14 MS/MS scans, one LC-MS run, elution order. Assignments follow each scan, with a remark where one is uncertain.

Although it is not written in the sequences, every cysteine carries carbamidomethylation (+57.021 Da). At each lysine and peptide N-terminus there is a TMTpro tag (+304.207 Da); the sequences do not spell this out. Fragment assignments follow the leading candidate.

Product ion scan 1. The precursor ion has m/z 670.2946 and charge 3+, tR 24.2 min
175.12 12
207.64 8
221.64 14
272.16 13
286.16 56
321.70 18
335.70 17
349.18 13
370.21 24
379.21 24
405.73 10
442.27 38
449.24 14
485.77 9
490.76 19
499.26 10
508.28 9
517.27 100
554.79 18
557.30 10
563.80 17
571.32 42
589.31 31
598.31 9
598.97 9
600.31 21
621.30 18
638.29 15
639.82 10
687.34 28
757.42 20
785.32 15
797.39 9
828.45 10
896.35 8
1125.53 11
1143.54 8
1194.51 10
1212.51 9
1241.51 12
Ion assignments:
ion	m/z
y1 +R	175.12
y3 +SS	349.18
y5 +PA	517.27
y7 +ST[Phospho]	785.32
b1 +H	442.27
b1++	221.64
b2 +E	571.32
b2++	286.16
b3++ +V	335.70
b4 +S	757.42
b4++	379.21
b5 +A	828.45
y5-H2O	499.26
y6-H3PO4	600.31
y7-H3PO4	687.34
y8-NH3	896.35
y12-H3PO4	1241.51
b4-H2O++	370.21
b5-H2O++	405.73
b6-H3PO4++	449.24
b8-H3PO4++	563.80
First choice: HEVSAS[Phospho]TQST[Phospho]PASSR (prob. 90%)
Modified residues: phosphorylation on S6 and phosphorylation on T10
Matched intensity: 68%
Cleavages seen: 9 of 14
Protein: Spectrin beta chain, non-erythrocytic 1 (SPTBN1, Q01082)
Precursor neutral mass: 2007.862 Da
Residues the ladder does not order: S6-Q8, S9-T10, P11-A12

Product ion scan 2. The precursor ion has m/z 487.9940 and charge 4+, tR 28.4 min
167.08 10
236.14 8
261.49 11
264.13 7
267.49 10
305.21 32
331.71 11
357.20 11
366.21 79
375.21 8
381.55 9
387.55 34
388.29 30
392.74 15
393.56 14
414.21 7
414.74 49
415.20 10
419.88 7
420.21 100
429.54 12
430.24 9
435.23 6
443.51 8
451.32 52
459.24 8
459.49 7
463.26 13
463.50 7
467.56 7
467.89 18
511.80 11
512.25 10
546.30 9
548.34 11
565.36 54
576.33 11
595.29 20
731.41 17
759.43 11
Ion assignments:
ion	m/z
y1 +K	451.32
y2 +N	565.36
y3++ +P	331.71
b4++	415.20
b6++ +PP	512.25
y2-NH3	548.34
y7-H3PO4++	511.80
b4-H3PO4	731.41
b4-H3PO4++	366.21
b5-H3PO4++	414.74
b6-H3PO4++	463.26
b8-H3PO4++	595.29
precursor-H3PO4++++	463.50
cleaved tag	305.21
First choice: RNSS[Phospho]PPPS[Phospho]PNK (prob. 90%); else RNS[Phospho]SPPPS[Phospho]PNK (prob. 10%)
The peaks do not settle the modification site.
Modified residues: phosphorylation on S4 and phosphorylation on S8
Matched intensity: 49%
Cleavages seen: 5 of 10
Protein: Plasma membrane calcium-transporting ATPase 1 (ATP2B1, P20020)
Precursor neutral mass: 1947.947 Da
Residues the ladder does not order: R1-S4, P7-S8

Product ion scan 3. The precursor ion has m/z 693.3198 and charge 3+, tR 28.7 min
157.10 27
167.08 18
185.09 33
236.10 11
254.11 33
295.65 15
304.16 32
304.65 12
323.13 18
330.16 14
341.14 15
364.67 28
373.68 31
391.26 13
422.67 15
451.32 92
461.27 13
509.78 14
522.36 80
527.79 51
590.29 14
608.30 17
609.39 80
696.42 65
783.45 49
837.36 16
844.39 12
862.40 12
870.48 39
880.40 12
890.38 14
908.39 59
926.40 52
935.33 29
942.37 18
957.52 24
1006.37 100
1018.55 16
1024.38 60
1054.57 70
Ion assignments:
ion	m/z
y1 +K	451.32
y2 +A	522.36
y3 +S	609.39
y4 +S	696.42
y5 +S	783.45
y6 +S	870.48
y7 +S	957.52
y8 +P	1054.57
y8++	527.79
b6	1024.38
b2-H3PO4	461.27
b3-H3PO4	608.30
b5-H2O	935.33
b6-H3PO4	926.40
b6-H2O	1006.37
int. PS-CO	157.10
int. PS-H2O	167.08
int. PS	185.09
First choice: S[Phospho]SM[Oxidation]CSAPSSSSSAK (prob. 60%); else SS[Phospho]M[Oxidation]CSAPSSSSSAK (prob. 35%)
The peaks do not settle the modification site.
Protein: Protein MTSS 2 (MTSS2, Q765P7)
Precursor neutral mass: 2076.938 Da

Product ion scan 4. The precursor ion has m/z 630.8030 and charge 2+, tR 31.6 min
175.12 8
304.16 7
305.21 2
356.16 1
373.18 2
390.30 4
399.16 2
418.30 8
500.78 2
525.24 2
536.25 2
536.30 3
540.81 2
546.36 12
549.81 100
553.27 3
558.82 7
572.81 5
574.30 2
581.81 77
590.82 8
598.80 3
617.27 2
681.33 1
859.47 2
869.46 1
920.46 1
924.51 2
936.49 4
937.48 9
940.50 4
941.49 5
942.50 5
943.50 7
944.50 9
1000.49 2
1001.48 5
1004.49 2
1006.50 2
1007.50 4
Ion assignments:
ion	m/z
y1 +R	175.12
y2 +E	304.16
b1 +I	418.30
b2 +Q	546.36
y3-H3PO4	373.18
y5-H3PO4	617.27
b5-H3PO4	859.47
a1	390.30
precursor-H3PO4++	581.81
precursor-CH4SO++	598.80
cleaved tag	305.21
First choice: IQPM[Oxidation]S[Phospho]ER (prob. 99%)
Modified residues: oxidation on M4 and phosphorylation on S5
Matched intensity: 38%
Cleavages seen: 4 of 6
Protein: Prickle-like protein 2 (PRICKLE2, Q7Z3G6)
Precursor neutral mass: 1259.591 Da
Residues the ladder does not order: P3-S5

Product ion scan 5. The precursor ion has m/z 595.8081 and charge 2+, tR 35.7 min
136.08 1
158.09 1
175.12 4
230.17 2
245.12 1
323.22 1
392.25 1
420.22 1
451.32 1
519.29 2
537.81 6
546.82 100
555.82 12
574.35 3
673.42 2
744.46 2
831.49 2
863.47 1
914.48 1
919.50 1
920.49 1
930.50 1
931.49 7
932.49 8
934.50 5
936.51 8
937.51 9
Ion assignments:
ion	m/z
y1 +R	175.12
y4 +ASS	420.22
y5 +V	519.29
b1 +S	392.25
y1-NH3	158.09
y2-NH3	245.12
b3-H3PO4	574.35
b4-H3PO4	673.42
b5-H3PO4	744.46
b6-H3PO4	831.49
precursor-H3PO4++	546.82
First choice: SLS[Phospho]VASSR (prob. 90%); else S[Phospho]LSVASSR (prob. 5%)
The peaks do not settle the modification site.
Modified residues: phosphorylation on S3
Matched intensity: 65%
Cleavages seen: 4 of 7
Protein: Probable G-protein coupled receptor 179 (GPR179, Q6PRD1)
Precursor neutral mass: 1189.602 Da
Residues the ladder does not order: L2-S3, A5-S7

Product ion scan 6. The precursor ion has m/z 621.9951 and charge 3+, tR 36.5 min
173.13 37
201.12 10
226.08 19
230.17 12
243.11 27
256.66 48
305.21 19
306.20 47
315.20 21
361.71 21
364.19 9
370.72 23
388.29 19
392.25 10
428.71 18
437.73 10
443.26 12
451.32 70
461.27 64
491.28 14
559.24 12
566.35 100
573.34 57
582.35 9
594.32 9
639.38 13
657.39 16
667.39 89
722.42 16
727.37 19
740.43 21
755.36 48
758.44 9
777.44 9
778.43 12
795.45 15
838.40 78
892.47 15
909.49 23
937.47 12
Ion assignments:
ion	m/z
y1 +K	451.32
y2 +D	566.35
y3 +T	667.39
y4 +Q	795.45
y5 +N	909.49
b1 +S	392.25
b2 +S[Phospho]	559.24
b4 +PV	755.36
y4-H2O	777.44
y4-NH3	778.43
y5-NH3	892.47
b2-H3PO4	461.27
b4-H3PO4	657.39
b5-H3PO4	758.44
b5-H2O	838.40
b6-H2O	937.47
a4	727.37
int. VT-CO	173.13
int. VT	201.12
int. NQ	243.11
cleaved tag	305.21
First choice: SS[Phospho]PVTVNQTDK (prob. 98%)
Modified residues: phosphorylation on S2
Matched intensity: 64%
Cleavages seen: 8 of 10
Protein: Neuron navigator 3 (NAV3, Q8IVL0)
Precursor neutral mass: 1862.963 Da
Residues the ladder does not order: P3-V4, T5-V6

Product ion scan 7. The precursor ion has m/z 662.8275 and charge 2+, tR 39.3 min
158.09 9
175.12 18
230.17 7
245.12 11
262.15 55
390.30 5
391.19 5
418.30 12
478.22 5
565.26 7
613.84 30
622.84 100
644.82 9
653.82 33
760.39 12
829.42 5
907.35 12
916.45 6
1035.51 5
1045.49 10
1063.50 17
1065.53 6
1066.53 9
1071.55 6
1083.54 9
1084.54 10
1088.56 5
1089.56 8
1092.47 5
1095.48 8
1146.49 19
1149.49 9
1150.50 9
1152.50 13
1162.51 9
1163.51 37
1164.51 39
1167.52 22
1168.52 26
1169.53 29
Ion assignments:
ion	m/z
y1 +R	175.12
y2 +S	262.15
y3 +E	391.19
y4 +S	478.22
y5 +S	565.26
y7 +Y[Phospho]V	907.35
b1 +L	418.30
b3 +Y[Phospho]V	760.39
b6 +SSE	1063.50
y1-NH3	158.09
y2-NH3	245.12
b4-H2O	829.42
b5-H2O	916.45
b6-H2O	1045.49
a1	390.30
a6	1035.51
precursor-H3PO4++	613.84
precursor-H2O++	653.82
First choice: LY[Phospho]VSSESR (prob. 99%)
Modified residues: phosphorylation on Y2
Matched intensity: 40%
Cleavages seen: 6 of 7
Protein: Tyrosine-protein kinase ABL1 (ABL1, P00519)
Precursor neutral mass: 1323.640 Da
Residues the ladder does not order: Y2-V3

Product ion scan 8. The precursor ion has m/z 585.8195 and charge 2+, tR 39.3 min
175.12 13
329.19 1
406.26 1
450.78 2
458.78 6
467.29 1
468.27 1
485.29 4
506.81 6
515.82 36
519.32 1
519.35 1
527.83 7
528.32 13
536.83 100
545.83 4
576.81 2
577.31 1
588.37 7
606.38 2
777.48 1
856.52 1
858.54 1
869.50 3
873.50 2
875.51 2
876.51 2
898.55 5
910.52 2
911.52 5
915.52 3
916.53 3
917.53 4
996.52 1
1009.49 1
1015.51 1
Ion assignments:
ion	m/z
y1 +R	175.12
y4 +PGR	485.29
b1 +T	406.26
b2 +L	519.35
b6	996.52
y4-H2O	467.29
y4-NH3	468.27
b3-H3PO4	588.37
b6-H3PO4	898.55
precursor-H3PO4++	536.83
precursor-H2O++	576.81
precursor-NH3++	577.31
First choice: TLS[Phospho]PGRR (prob. 95%)
Modified residues: phosphorylation on S3
Matched intensity: 56%
Cleavages seen: 4 of 6
Protein: Serine/threonine-protein kinase PRP4 homolog (PRP4K, Q13523)
Precursor neutral mass: 1169.624 Da
Residues the ladder does not order: P4-R6

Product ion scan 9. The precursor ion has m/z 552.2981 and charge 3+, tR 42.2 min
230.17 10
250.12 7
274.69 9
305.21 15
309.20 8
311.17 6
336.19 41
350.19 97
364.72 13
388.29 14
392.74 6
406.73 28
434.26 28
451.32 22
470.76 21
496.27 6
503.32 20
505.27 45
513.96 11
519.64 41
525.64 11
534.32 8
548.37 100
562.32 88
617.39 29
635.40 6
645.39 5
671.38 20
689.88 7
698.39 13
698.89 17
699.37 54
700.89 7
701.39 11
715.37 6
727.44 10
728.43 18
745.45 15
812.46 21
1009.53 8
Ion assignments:
ion	m/z
y1 +K	451.32
y2 +P	548.37
y2++	274.69
y3 +S[Phospho]	715.37
b1 +E	434.26
b2 +Q	562.32
b3 +H	699.37
b3++	350.19
b4 +L	812.46
b4++	406.73
b5++ +Q	470.76
y3-H3PO4	617.39
y3-H3PO4++	309.20
y4-H3PO4	745.45
b6-H3PO4	1009.53
b6-H3PO4++	505.27
a2	534.32
a3	671.38
precursor-H3PO4+++	519.64
cleaved tag	305.21
First choice: EQHLQS[Phospho]PK (prob. 99%)
Modified residues: phosphorylation on S6
Matched intensity: 74%
Cleavages seen: 7 of 7
Protein: Semaphorin-4A (SEMA4A, Q9H3S1)
Precursor neutral mass: 1653.872 Da
Residues the ladder does not order: none

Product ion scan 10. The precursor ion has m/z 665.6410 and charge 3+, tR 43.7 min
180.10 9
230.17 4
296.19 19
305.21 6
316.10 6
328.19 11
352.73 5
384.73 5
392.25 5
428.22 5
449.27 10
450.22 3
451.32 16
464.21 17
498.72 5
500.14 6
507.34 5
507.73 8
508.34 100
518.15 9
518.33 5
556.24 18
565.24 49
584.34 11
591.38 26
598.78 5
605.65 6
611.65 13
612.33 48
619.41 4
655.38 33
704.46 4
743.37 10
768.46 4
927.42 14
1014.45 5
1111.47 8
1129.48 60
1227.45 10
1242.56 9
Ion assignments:
ion	m/z
y1 +K	451.32
y2 +G	508.34
y3 +M[Oxidation]	655.38
y3++	328.19
y4 +L	768.46
y4++	384.73
b1 +S	392.25
b2 +G	449.27
b3 +Y	612.33
b4 +M	743.37
b8	1227.45
y3-CH4SO	591.38
y3-CH4SO++	296.19
y4-CH4SO	704.46
y4-CH4SO++	352.73
b6-H3PO4	927.42
b7-H3PO4	1014.45
b8-H3PO4	1129.48
b9-H3PO4	1242.56
a3	584.34
cleaved tag	305.21
First choice: SGYMS[Phospho]DSDLM[Oxidation]GK (prob. 98%)
Modified residues: phosphorylation on S5 and oxidation on M10
Matched intensity: 69%
Cleavages seen: 8 of 11
Protein: Neuron navigator 1 (NAV1, Q8NEY1)
Precursor neutral mass: 1993.901 Da
Residues the ladder does not order: S5-D8

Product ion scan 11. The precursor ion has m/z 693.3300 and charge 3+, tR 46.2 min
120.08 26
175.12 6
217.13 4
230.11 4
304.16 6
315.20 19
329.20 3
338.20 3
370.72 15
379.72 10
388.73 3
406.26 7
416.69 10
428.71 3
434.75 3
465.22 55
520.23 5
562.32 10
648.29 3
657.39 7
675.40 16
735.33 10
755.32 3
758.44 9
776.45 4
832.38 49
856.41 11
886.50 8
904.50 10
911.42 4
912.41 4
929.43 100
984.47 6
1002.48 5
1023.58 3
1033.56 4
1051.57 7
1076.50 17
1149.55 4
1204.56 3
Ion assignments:
ion	m/z
y1 +R	175.12
y2 +E	304.16
y4 +SE	520.23
y5 +Q	648.29
y6 +S	735.33
y7 +P	832.38
y7++	416.69
y8 +P	929.43
y8++	465.22
y9 +F	1076.50
y10 +Q	1204.56
b1 +T	406.26
b6	1002.48
b7 +F	1149.55
y8-H2O	911.42
y8-NH3	912.41
b3-H3PO4	562.32
b4-H3PO4	675.40
b5-H3PO4	776.45
b5-H2O	856.41
b6-H3PO4	904.50
b6-H2O	984.47
b7-H3PO4	1051.57
int. TQ	230.11
immonium F	120.08
First choice: TSS[Phospho]LTQFPPSQSEER (prob. 55%); else TS[Phospho]SLTQFPPSQSEER (prob. 45%)
The peaks do not settle the modification site.
Protein: Ran-binding protein 3 (RANBP3, Q9H6Z4)
Precursor neutral mass: 2076.968 Da

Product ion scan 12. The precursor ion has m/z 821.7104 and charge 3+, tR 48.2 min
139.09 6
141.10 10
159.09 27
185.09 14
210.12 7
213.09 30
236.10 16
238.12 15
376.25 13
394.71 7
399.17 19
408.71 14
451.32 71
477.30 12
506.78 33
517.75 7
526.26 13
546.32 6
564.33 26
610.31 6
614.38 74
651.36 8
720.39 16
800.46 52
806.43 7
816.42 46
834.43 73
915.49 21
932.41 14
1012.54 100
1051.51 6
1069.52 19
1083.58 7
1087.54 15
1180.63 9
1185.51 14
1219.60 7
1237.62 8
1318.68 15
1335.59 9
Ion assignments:
ion	m/z
y1 +K	451.32
y2 +Y	614.38
y3 +W	800.46
y4 +D	915.49
y5 +P	1012.54
y5++	506.78
y6 +A	1083.58
y7 +P	1180.63
b1 +A	376.25
b2 +T	477.30
b3 +S	564.33
b4 +S	651.36
b6 +S[Phospho]N	932.41
b3-H2O	546.32
b5-H3PO4	720.39
b6-H3PO4	834.43
b9-H3PO4	1185.51
int. PS	185.09
int. PD	213.09
int. PDW	399.17
immonium W	159.09
First choice: ATSSS[Phospho]NPSS[Phospho]PAPDWYK (prob. 70%); else ATSSS[Phospho]NPS[Phospho]SPAPDWYK (prob. 25%)
The peaks do not settle the modification site.
Protein: Transcriptional regulator ATRX (ATRX, P46100)
Precursor neutral mass: 2462.109 Da

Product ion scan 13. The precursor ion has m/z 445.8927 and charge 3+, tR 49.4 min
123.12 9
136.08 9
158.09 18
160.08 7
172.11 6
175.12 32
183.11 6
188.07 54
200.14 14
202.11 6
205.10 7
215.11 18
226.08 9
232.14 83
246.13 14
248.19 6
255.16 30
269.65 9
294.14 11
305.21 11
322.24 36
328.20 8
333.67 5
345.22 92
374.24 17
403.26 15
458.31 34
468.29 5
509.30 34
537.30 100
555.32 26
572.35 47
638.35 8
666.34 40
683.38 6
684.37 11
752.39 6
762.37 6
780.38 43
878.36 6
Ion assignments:
ion	m/z
y1 +R	175.12
y2 +G	232.14
y3 +L	345.22
y4 +L	458.31
y5 +N	572.35
b4	878.36
y1-NH3	158.09
y2-NH3	215.11
y3-NH3	328.20
y5-NH3	555.32
y6-H2O	683.38
y6-NH3	684.37
b2-H3PO4	537.30
b3-H3PO4	666.34
b4-H3PO4	780.38
immonium Y	136.08
cleaved tag	305.21
First choice: S[Phospho]YENLLGR (prob. 99%)
Modified residues: phosphorylation on S1
Matched intensity: 65%
Cleavages seen: 5 of 7
Protein: Apical junction component 1 homolog (AJM1, C9J069)
Precursor neutral mass: 1334.656 Da
Residues the ladder does not order: S1-E3

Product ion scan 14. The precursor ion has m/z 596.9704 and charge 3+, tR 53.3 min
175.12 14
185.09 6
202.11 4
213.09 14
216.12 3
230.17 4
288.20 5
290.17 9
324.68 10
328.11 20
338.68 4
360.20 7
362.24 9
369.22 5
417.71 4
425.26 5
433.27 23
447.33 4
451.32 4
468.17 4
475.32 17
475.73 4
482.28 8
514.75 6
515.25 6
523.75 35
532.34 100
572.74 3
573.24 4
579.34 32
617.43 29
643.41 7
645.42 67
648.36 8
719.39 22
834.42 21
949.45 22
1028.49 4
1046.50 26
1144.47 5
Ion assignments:
ion	m/z
y1 +R	175.12
y2 +L	288.20
y3 +H	425.26
y4 +G	482.28
y5 +P	579.34
y5++	290.17
y10	1144.47
y10++	572.74
b1 +G	362.24
b2 +L	475.32
b3 +G	532.34
b4 +L	645.42
y6-H3PO4	648.36
y6-H3PO4++	324.68
y7-H3PO4	719.39
y7-H3PO4++	360.20
y8-H3PO4	834.42
y8-H3PO4++	417.71
y9-H3PO4	949.45
y10-H3PO4	1046.50
y10-H3PO4++	523.75
a2	447.33
a4	617.43
int. PD-CO	185.09
int. PD	213.09
int. PDD	328.11
y10++ 13C	573.24
First choice: GLGLPDDAS[Phospho]PGHLR (prob. 99%)
Modified residues: phosphorylation on S9
Matched intensity: 87%
Cleavages seen: 9 of 13
Protein: Phospholipid phosphatase-related protein type 3 (PLPPR3, Q6T4P5)
Precursor neutral mass: 1787.889 Da
Residues the ladder does not order: P5-S9

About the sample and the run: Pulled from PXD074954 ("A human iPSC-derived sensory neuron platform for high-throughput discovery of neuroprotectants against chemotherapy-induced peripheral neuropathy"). The sample was prepared from Homo sapiens. The sample: run type: fraction series; extract: Fe-NTA phosphopeptide enrichment; fraction: 4. Proteins were digested with trypsin. These are HCD spectra acquired on Orbitrap Ascend.